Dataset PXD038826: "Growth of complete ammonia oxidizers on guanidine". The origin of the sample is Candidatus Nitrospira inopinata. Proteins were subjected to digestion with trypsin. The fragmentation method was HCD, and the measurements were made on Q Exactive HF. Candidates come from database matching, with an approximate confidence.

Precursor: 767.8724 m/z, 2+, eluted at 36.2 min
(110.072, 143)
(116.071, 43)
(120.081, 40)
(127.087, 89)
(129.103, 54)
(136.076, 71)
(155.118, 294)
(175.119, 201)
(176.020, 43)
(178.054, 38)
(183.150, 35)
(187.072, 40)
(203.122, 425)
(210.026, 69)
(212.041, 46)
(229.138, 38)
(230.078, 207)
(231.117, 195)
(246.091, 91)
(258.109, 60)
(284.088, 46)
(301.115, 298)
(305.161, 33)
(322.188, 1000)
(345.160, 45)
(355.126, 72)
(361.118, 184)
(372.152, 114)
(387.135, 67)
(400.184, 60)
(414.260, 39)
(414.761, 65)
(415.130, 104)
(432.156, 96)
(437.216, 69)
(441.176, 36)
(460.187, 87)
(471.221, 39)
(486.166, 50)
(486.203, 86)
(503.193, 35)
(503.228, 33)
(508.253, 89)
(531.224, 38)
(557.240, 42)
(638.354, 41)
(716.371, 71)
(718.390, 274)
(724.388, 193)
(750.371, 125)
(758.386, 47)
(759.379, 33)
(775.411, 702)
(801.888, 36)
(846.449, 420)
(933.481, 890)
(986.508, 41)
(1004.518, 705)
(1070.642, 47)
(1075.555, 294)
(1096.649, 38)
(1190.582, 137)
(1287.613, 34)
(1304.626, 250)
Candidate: VMNDAASAGPIADFR, very strong
Modified residues: none
Calculated mass: 1533.7246 Da
Precursor mass error: +3.7 ppm
Matched intensity: 75%
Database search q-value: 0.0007
Source protein: PEP-CTERM protein-sorting domain-containing protein (NITINOP_3193, A0A0S4KVL6)
Location: 96-110
Organism: Candidatus Nitrospira
Neutral mass: 1533.730 Da
Marked peaks:
(110.072, 143) n/a
(116.071, 43) n/a
(120.081, 40) immonium F
(127.087, 89) n/a
(129.103, 54) n/a
(136.076, 71) n/a
(155.118, 294) n/a
(175.119, 201) y(1)
(176.020, 43) n/a
(178.054, 38) n/a
(183.150, 35) n/a
(187.072, 40) int(DA)
(203.122, 425) a(2)
(210.026, 69) n/a
(212.041, 46) n/a
(229.138, 38) n/a
(230.078, 207) int(ND)
(231.117, 195) b(2)
(246.091, 91) int(MN)
(258.109, 60) int(DAA)
(284.088, 46) n/a
(301.115, 298) int(NDA)
(305.161, 33) y(2)-NH3
(322.188, 1000) y(2)
(345.160, 45) b(3)
(355.126, 72) n/a
(361.118, 184) int(MND)
(372.152, 114) int(NDAA)
(387.135, 67) n/a
(400.184, 60) n/a
(414.260, 39) n/a
(414.761, 65) n/a
(415.130, 104) n/a
(432.156, 96) int(MNDA)
(437.216, 69) y(3)
(441.176, 36) n/a
(460.187, 87) b(4)
(471.221, 39) n/a
(486.166, 50) n/a
(486.203, 86) n/a
(503.193, 35) n/a
(503.228, 33) a(5)
(508.253, 89) y(4)
(531.224, 38) b(5)
(557.240, 42) n/a
(638.354, 41) n/a
(716.371, 71) n/a
(718.390, 274) y(6)
(724.388, 193) n/a
(750.371, 125) n/a
(758.386, 47) y(7)-NH3
(759.379, 33) n/a
(775.411, 702) y(7)
(801.888, 36) n/a
(846.449, 420) y(8)
(933.481, 890) y(9)
(986.508, 41) y(10)-H2O
(1004.518, 705) y(10)
(1070.642, 47) n/a
(1075.555, 294) y(11)
(1096.649, 38) n/a
(1190.582, 137) y(12)
(1287.613, 34) n/a
(1304.626, 250) y(13)